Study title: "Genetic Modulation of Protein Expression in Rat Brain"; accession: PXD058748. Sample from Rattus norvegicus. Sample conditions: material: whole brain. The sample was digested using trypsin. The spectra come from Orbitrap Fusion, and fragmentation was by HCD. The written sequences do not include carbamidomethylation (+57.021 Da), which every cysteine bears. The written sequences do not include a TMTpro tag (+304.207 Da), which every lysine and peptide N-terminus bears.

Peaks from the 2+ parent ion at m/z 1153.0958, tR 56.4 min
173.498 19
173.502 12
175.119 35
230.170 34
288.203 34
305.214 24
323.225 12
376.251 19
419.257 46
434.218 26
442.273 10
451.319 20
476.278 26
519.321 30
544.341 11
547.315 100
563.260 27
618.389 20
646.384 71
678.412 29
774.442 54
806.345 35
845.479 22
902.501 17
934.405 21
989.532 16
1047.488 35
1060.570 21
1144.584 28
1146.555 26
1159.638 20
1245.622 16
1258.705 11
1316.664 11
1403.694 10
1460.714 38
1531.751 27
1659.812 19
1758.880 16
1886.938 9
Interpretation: NGAVQAGSAVVLQGGEEMQR - confident
Molecular formula: C89[13C]7H162N28[15N]2O33S
Theoretical neutral mass: 2304.1817 Da
Backbone bonds with an ion: 16 of 19
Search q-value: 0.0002
Protein's organism: Rattus norvegicus
Observed mass: 2304.177 Da
Marked peaks: 175.119 y1+; 305.214 tag ion; 419.257 b1+; 434.218 y3+; 476.278 b2+; 519.321 a3+; 547.315 b3+; 563.260 y4+; 618.389 a4+; 646.384 b4+; 774.442 b5+; 806.345 y7+; 845.479 b6+; 902.501 b7+; 934.405 y8+; 989.532 b8+; 1047.488 y9+; 1060.570 b9+; 1144.584 parent-NH3++; 1146.555 y10+; 1159.638 b10+; 1245.622 y11+; 1258.705 b11+; 1316.664 y12+; 1403.694 y13+; 1460.714 y14+; 1531.751 y15+; 1659.812 y16+; 1758.880 y17+; 1886.938 y19+